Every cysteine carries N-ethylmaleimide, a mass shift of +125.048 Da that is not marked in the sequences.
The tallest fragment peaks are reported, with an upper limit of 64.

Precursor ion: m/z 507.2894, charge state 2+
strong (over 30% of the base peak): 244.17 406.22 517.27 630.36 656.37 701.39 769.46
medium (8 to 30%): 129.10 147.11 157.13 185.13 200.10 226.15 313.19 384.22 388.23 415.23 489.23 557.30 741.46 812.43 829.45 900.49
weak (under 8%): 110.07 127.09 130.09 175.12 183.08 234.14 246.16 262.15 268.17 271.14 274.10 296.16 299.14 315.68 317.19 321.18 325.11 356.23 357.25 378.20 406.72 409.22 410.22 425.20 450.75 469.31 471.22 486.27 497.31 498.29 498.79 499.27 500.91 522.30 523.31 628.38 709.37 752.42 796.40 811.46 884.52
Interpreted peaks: 175.12 y1, 246.16 y2, 317.19 y3, 388.23 y4, 517.27 y5, 630.36 y6, 315.68 y6++, 701.39 y7, 829.45 y8, 415.23 y8++, 900.49 y9, 450.75 y9++, 185.13 b2, 313.19 b3, 384.22 b4, 497.31 b5, 499.27 y5-H2O, 812.43 y8-NH3, 406.22 y8-H2O++, 406.72 y8-NH3++, 296.16 b3-NH3, 157.13 a2, 356.23 a4, 469.31 a5, 200.10 int. AQ, 271.14 int. AQA
Assignment: LAQAIEAAAR, very strong
Formula: C43H76N14O14
Bonds covered: 9 of 9
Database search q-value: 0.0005
Precursor neutral mass: 1012.564 Da
Stretches of unproven order: none

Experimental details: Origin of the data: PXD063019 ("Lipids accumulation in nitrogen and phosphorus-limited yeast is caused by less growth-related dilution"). The study covers Yarrowia lipolytica and Rhodotorula toruloides. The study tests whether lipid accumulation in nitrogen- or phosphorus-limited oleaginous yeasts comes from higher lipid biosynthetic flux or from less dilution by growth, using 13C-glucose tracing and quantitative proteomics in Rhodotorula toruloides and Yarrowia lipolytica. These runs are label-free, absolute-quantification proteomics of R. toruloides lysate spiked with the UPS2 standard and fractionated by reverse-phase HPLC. The sample: strain: IFO0880; material: cells; method: label-free data-dependent acquisition, Orbitrap Fusion Lumos. The digesting enzyme was trypsin. Fragmentation method: HCD.